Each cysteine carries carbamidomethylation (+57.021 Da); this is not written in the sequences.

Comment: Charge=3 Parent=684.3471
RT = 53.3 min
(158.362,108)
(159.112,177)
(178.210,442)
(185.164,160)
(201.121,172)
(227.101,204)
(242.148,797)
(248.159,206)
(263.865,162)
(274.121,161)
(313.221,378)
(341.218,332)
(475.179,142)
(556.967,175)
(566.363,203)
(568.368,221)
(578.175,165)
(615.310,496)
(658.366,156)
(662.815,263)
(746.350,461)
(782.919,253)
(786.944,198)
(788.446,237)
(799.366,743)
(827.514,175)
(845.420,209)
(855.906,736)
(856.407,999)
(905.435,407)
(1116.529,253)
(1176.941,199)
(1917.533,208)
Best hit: AGLVIGTDHAAEAVM[+15.9949]GFFTK
Posterior probability: 90%
Chemical formula: C92H143N23O28S
Theoretical neutral mass: 2050.0194 Da
Share of listed intensity explained: 57%
Backbone bonds with an ion: 8 of 19
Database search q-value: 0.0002
Precursor neutral mass: 2050.019 Da
Residues whose order the peaks leave open: A1-L3, G6-D8, H9-A10, A11-A13, M15-F18, T19-K20
Fragment assignments: 242.148 is b3; 248.159 is y2; 313.221 is a4; 341.218 is b4; 662.815 is y12^2; 746.350 is y6; 799.366 is y15^2; 845.420 is y7; 855.906 is y16^2; 856.407 is y16^2 iso1; 905.435 is y17^2; 1116.529 is y10

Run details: Protease used: trypsin. Measured on Orbitrap Fusion Lumos (HCD).